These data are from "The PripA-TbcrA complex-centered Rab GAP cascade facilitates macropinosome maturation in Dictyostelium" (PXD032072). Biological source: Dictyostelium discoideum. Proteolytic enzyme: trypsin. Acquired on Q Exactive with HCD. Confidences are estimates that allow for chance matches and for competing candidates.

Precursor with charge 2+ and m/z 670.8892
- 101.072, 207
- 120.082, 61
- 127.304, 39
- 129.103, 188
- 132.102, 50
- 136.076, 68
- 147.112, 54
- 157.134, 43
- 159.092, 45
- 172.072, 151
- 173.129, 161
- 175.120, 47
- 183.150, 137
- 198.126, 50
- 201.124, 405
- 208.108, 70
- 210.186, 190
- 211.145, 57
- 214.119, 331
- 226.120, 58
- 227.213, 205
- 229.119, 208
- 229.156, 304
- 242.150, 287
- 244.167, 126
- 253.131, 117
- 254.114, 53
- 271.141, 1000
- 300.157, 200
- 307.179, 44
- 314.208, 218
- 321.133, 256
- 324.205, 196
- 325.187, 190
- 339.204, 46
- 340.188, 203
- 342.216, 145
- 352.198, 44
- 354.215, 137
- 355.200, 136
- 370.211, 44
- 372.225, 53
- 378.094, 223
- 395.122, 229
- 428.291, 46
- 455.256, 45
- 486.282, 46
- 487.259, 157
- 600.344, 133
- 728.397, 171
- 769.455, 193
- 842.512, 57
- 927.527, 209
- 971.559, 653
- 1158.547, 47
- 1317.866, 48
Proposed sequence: VNGVPLEFIQPK
Chance of being right: 0.99
Modified residues: none
Formula: C63H101N15O17
Bond coverage: 6 of 11
Protein's organism: Dictyostelium discoideum
Ions assigned: 101.072 [immonium Q], 120.082 [immonium F], 129.103 [y1-H2O], 147.112 [y1], 214.119 [b2], 244.167 [y2], 253.131 [b3-H2O], 254.114 [b3-NH3], 271.141 [b3], 339.204 [int. IQP], 340.188 [int. PLE], 342.216 [a4], 352.198 [b4-H2O], 354.215 [y3-H2O], 355.200 [y3-NH3], 370.211 [b4], 372.225 [y3], 486.282 [y8++], 487.259 [int. PLEF], 600.344 [int. PLEFI], 728.397 [int. PLEFIQ], 971.559 [y8]